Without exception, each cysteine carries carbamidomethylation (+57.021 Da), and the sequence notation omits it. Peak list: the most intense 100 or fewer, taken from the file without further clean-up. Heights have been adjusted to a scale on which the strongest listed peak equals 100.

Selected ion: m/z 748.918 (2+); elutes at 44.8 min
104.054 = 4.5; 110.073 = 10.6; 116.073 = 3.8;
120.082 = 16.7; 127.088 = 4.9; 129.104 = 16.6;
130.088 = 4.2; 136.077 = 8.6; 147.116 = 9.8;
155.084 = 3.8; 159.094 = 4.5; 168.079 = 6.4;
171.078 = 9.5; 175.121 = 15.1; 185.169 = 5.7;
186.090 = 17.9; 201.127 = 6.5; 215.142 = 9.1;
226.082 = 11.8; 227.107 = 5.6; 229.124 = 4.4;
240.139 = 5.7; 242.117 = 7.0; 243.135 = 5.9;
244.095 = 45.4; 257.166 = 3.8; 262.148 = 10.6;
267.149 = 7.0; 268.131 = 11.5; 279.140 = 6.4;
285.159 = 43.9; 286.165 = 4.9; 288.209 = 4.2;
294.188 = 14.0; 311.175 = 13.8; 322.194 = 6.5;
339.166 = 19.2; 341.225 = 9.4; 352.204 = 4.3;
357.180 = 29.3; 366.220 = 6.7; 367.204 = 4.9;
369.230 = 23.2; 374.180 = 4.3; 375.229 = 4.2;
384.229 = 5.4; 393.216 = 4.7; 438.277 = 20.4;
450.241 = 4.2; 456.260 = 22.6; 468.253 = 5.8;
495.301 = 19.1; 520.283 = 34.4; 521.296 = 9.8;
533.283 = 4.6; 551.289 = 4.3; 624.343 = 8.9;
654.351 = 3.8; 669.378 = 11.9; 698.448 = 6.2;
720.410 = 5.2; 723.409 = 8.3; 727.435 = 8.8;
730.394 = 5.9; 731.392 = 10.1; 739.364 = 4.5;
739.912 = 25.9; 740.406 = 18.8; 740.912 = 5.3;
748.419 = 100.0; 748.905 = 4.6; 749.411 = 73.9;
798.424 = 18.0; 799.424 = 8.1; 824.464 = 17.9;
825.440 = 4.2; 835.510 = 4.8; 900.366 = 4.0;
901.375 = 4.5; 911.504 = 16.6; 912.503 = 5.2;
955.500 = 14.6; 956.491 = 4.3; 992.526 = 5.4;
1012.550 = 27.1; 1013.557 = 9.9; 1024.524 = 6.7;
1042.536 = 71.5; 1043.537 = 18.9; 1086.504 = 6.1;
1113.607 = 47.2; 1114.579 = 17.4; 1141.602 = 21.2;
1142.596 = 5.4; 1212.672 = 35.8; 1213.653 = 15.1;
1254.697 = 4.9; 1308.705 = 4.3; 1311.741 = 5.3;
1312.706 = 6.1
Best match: QGVVTTLENVSPPR - 99%
PTMs: none
Share of listed intensity explained: 32%
Bond coverage: 10 of 13
Protein match: Fibronectin (FN1, P02751)
Protein positions: 1896-1909
Species: Homo sapiens
Ions assigned: 1113.607 is y10; 285.159 is b3; 1212.672 is y11; 357.180 is internal-LEN; 1012.550 is y9; 739.912 is precursor-H2O^2; 369.230 is y3; 456.260 is y4; 798.424 is y7; 186.090 is b2; 911.504 is y8; 175.121 is y1; 669.378 is y6; 268.131 is b3-NH3; 1013.557 is y9 13C; 799.424 is y7 13C; 267.149 is b3-H2O; 366.220 is b4-H2O; 168.079 is b2-H2O; 468.253 is b5-NH3; 384.229 is b4; 1311.741 is y12; 912.503 is y8 13C; 367.204 is b4-NH3; 286.165 is b3 13C; 352.204 is y3-NH3; 257.166 is a3

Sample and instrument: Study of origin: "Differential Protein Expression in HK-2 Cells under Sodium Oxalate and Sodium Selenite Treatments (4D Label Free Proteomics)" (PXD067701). Species of origin: Homo sapiens. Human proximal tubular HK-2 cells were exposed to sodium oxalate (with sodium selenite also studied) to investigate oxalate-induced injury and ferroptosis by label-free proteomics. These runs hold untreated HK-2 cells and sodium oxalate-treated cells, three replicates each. Sample details: strain: HK-2; material: cells; treatment: sodium oxalate. The protease used was trypsin. Run on Q Exactive, fragmented with HCD.